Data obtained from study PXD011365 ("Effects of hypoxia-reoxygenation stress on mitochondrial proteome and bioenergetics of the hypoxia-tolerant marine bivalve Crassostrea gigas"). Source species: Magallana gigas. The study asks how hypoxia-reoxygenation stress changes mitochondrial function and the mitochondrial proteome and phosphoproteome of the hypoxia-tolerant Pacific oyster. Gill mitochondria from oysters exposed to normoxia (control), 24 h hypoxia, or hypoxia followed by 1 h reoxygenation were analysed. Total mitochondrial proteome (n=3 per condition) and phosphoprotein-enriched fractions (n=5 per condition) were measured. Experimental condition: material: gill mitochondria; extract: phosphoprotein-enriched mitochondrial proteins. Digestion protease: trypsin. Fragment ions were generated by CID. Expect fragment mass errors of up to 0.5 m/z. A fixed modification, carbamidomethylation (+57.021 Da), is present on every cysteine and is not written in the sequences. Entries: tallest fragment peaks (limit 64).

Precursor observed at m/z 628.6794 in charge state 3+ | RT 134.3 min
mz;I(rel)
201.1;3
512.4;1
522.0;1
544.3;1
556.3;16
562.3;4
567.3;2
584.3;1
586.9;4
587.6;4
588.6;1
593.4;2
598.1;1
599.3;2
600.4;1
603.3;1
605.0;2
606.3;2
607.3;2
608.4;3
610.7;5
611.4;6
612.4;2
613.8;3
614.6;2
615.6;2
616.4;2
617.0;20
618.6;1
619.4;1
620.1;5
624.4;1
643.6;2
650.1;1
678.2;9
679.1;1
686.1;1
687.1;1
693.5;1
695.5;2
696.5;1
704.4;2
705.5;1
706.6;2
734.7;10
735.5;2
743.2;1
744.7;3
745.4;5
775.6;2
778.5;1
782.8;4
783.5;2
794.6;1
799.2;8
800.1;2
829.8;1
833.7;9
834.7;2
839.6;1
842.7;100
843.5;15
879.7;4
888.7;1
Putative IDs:
- AESELQALYALQALVHK 60%
- AESELQALYALQAVIHK 10%
The evidence is split between these peptides.
Measured neutral mass: 1883.016 Da
Fragment assignments (top candidate): b(2) 201.1, y(15)-H2O^3+ 556.3, y(15)^3+ 562.3, y(5) 567.3, y(12)^2+ 678.2, y(6) 695.5, y(6) isotope 696.5, y(13)^2+ 734.7, y(14)^2+ 799.2, y(15)-H2O^2+ 833.7, y(15)^2+ 842.7, y(8) 879.7